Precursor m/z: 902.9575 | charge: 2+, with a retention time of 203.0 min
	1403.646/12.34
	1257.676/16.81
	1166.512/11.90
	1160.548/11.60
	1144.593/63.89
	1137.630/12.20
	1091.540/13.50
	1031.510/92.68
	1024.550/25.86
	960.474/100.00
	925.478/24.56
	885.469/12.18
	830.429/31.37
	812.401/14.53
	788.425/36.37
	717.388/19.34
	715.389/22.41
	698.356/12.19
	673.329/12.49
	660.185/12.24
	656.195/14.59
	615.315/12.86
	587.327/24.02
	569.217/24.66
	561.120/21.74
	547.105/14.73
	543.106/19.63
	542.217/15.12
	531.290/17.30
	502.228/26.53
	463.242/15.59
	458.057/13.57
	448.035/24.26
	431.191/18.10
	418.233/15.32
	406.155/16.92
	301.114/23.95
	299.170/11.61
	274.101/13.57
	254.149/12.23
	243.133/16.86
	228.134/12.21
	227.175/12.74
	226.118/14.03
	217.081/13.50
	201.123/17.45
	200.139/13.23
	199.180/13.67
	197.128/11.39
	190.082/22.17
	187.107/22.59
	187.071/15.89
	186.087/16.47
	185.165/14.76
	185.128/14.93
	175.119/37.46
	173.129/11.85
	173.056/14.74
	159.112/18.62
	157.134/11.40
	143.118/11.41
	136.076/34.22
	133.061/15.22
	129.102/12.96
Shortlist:
1. LVPGFEAPVNLVYSEGN | fairly high, 90%
PTMs: none
Theoretical neutral mass: 1803.9043 Da
Precursor mass error: -2.1 ppm
Intensity explained: 17%
Cleavages seen: 7 of 16
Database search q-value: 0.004
Precursor neutral mass: 1803.900 Da
Specificity: one end was not made by the enzyme
Peak labels: 133.061 is y1 +N, 190.082 is y2 +G, 406.155 is y4 +SE, 569.217 is y5 +Y, 1091.540 is y10, 1024.550 is b10, 1137.630 is b11 +L, 173.056 is y2-NH3, 301.114 is y3-H2O, 185.165 is a2, 136.076 is imm(Y)

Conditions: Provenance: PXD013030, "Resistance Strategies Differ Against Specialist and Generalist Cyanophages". Sample details: organism: Synechococcus; treatment: uninfected. Proteolysis was carried out with trypsin. Mass spectrometer: Q Exactive. Fragmentation method: HCD.